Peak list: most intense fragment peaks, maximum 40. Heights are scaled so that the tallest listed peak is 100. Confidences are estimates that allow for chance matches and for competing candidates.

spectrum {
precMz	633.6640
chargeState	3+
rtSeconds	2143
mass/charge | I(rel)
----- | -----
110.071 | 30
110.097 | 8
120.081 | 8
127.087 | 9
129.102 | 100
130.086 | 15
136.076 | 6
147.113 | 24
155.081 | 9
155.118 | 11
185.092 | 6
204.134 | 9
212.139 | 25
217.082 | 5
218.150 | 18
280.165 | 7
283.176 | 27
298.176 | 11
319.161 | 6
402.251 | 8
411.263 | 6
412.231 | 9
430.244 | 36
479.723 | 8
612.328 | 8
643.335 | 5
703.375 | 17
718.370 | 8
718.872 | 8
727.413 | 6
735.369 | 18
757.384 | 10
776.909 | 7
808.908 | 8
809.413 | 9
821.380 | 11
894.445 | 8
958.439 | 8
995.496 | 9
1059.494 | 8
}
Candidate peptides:
* [+26.0157]-AGKFPSLLTHNENM[+15.9949]VAK - 85%
PTMs: an acetaldehyde adduct on the N-terminus and oxidation on M14
Calculated mass: 1897.9720 Da
Precursor mass error: -1.0 ppm
Bond coverage: 11 of 16
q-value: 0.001
Source protein: Large ribosomal subunit protein uL1 (RPL10A, P62906)
Position in protein: 131-147
What each peak is: 110.071 -> imm(H); 120.081 -> imm(F); 127.087 -> a2; 129.102 -> y1-H2O; 130.086 -> y1-NH3; 147.113 -> y1; 155.081 -> b2; 185.092 -> int(PS); 218.150 -> y2; 280.165 -> int(PSL-H2O); 283.176 -> b3; 298.176 -> int(PSL); 402.251 -> a4; 412.231 -> b4-H2O; 430.244 -> b4; 479.723 -> y8++; 612.328 -> p-CH4SO+++; 643.335 -> y11++; 703.375 -> y13-CH4SO++; 718.370 -> b13++; 718.872 -> b13++ isotope; 727.413 -> b7; 735.369 -> y13++; 757.384 -> y7-CH4SO; 776.909 -> y14-CH4SO++; 808.908 -> y14++; 809.413 -> y14++ isotope; 821.380 -> y7; 894.445 -> y8-CH4SO; 958.439 -> y8; 995.496 -> y9-CH4SO; 1059.494 -> y9

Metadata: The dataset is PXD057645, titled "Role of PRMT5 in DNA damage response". The sample was taken from Homo sapiens. Conditions of this sample: treatment: untreated. Digestion enzyme: trypsin. Acquisition details: instrument Orbitrap Exploris 240, fragmentation HCD.